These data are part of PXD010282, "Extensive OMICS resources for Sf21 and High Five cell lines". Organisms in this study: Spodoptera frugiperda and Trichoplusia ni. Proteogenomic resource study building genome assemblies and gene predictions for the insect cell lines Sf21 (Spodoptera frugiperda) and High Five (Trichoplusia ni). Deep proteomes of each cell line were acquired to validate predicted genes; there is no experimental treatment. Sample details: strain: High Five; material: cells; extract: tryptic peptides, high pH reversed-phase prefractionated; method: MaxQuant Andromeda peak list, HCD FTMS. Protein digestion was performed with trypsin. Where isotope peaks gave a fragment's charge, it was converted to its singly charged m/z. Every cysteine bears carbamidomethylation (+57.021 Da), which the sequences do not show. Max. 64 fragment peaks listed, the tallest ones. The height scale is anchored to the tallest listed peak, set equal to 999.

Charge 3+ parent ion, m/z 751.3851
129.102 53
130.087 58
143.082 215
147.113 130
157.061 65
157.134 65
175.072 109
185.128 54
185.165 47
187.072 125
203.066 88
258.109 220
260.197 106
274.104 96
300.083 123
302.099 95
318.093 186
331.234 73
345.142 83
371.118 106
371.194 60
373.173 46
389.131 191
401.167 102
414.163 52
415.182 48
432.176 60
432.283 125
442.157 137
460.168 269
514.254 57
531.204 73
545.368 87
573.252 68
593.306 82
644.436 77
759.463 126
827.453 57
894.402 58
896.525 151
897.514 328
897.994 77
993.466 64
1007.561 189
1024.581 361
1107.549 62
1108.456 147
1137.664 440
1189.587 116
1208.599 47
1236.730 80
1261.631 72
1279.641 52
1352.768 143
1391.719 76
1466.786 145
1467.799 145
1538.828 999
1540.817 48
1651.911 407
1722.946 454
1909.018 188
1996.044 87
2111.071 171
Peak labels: y1 = 147.113; y2 = 260.197; y3 = 331.234; y4 = 432.283; y5 = 545.368; y6 = 644.436; y7 = 759.463; y8 = 896.525; y9 = 1024.581; y10 = 1137.664; y11 = 1236.730; y13 = 1466.786; b2 = 143.082; b3 = 258.109; b4 = 345.142; b5 = 460.168; b6 = 531.204; y1-18 = 129.102; y1-17 = 130.087; y9-17 = 1007.561; b5-18 = 442.157; a5 = 432.176; internal AN[+0.9840]S = 274.104; internal N[+0.9840]SD-18 = 300.083; internal ADD = 302.099; internal N[+0.9840]SD = 318.093; internal DAAI = 371.194; internal AN[+0.9840]SD = 389.131; internal ADDV = 401.167; internal IADD = 415.182; y13 isotope = 1467.799
Suggested sequence: AAN[+0.9840]SDAAIADDVIQHDVLTAIK
Probability: 99%
PTMs: deamidation on N3 | Formula: C96H158N26O36 | Monoisotopic mass: 2251.1332 Da | Explained intensity: 48% | Taxon: Trichoplusia ni | Observed mass: 2251.133 Da